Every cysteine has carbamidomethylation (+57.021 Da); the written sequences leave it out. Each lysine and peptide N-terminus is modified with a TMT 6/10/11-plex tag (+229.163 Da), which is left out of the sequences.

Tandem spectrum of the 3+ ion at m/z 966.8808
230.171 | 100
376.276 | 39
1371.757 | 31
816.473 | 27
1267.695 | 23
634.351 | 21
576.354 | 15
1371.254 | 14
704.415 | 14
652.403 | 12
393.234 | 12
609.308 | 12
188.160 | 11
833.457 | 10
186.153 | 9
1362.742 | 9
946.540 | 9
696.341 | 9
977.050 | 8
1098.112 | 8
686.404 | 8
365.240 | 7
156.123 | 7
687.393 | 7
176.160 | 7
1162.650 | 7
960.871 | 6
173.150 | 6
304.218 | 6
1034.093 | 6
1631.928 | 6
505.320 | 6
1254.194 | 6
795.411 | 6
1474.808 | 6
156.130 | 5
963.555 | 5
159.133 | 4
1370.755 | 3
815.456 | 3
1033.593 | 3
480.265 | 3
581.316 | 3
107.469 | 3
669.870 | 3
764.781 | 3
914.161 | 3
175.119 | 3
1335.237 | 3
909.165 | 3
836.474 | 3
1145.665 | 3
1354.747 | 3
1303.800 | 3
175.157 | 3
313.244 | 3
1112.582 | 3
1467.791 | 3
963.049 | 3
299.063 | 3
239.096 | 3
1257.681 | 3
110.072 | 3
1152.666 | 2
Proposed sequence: YSESVKDAQEKLEQAEK
Match confidence: 99%
PTMs: only the fixed ones
Chemical formula: C116[13C]16H216N26[15N]4O41
Theoretical neutral mass: 2897.6157 Da
Protein's organism: Mus musculus
Measured neutral mass: 2897.621 Da
Order not shown by the fragments: Q9-E10
Assigned peaks: 376.276 -> y1, 505.320 -> y2, 576.354 -> y3, 704.415 -> y4, 833.457 -> y5, 946.540 -> y6, 1303.800 -> y7, 652.403 -> y7++, 1631.928 -> y10, 816.473 -> y10++, 1145.665 -> y14++, 393.234 -> b1, 480.265 -> b2, 609.308 -> b3, 696.341 -> b4, 795.411 -> b5, 1152.666 -> b6, 1267.695 -> b7, 634.351 -> b7++, 669.870 -> b8++, 977.050 -> b11++, 1033.593 -> b12++, 1098.112 -> b13++, 686.404 -> y4-H2O, 687.393 -> y4-NH3, 365.240 -> a1, 581.316 -> a3, 960.871 -> precursor-H2O+++, 230.171 -> cleaved tag, 1034.093 -> b12++ iso1

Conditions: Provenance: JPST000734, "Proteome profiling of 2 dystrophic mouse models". This one is from Mus musculus. Sample details: strain: C57BL/6 background; material: tibialis anterior muscle; health: mixed: healthy and Duchenne muscular dystrophy models; time: 16 weeks of age; multiplexed genotypes: wild type, mdx, mdx52 (3 mice each); fraction: IEF fraction 59. enzyme=trypsin. The instrument in this experiment was Q Exactive; ions were fragmented by HCD.